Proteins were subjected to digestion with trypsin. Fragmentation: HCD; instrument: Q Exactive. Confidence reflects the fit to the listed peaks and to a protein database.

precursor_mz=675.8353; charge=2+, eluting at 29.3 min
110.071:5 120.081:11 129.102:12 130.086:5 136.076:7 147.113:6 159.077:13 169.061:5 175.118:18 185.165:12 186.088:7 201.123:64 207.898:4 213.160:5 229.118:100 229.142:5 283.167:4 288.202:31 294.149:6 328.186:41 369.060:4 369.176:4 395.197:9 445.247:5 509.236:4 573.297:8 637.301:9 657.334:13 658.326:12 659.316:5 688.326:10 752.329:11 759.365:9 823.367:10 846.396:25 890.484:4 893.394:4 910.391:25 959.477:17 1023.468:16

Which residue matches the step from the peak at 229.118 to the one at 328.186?
Delta = 99.068; match: valine (V) (residue mass 99.068).

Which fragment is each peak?
mz,ion
147.113,y1+
294.149,y2+
395.197,y3+
509.236,y4+
637.301,y6+
752.329,y7+
823.367,y8+
910.391,y9+
1023.468,y10+
229.118,b2+
328.186,b3+
129.102,y1-H2O+
130.086,y1-NH3+
573.297,y6-CH4SO+
688.326,y7-CH4SO+
759.365,y8-CH4SO+
846.396,y9-CH4SO+
959.477,y10-CH4SO+
201.123,a2+
159.077,internal-SA
185.165,internal-LV-CO
186.088,internal-AN
213.160,internal-LV

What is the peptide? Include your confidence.
1. DLVLSAN[Deamidated]GANTM[Oxidation]K, 98%